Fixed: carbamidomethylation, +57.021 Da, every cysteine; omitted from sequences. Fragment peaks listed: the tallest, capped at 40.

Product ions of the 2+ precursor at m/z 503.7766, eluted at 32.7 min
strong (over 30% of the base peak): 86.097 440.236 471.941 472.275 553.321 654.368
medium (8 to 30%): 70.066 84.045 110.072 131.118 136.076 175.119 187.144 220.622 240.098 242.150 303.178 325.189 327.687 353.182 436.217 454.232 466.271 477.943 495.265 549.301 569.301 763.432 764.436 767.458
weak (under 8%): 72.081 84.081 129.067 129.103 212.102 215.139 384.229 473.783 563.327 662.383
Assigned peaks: 175.12 = y1, 303.18 = y2, 440.24 = y3, 553.32 = y4, 654.37 = y5, 327.69 = y5++, 767.46 = y6, 384.23 = y6++, 240.10 = b2, 353.18 = b3, 454.23 = b4, 436.22 = b4-H2O, 549.30 = b5-H2O, 84.05 = a1, 212.10 = a2, 325.19 = a3, 495.27 = precursor-NH3++, 187.14 = internal LT-CO, 215.14 = internal LT, 242.15 = internal QL, 86.10 = immonium L/I, 110.07 = immonium H
Possible sequences: {"(pyro)-QQLTLHQR": "99%"}
Modified residues: cyclisation to pyroglutamate on the N-terminus | Precursor mass error: +3.0 ppm | Bond coverage: 6 of 7

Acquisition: The sample was sourced from Homo sapiens. Sample conditions: strain: U2OS; treatment: untreated; time: 0 h; extract: His10-SUMO-2 conjugate purification (denaturing). Protease: trypsin. Precursors were fragmented using HCD.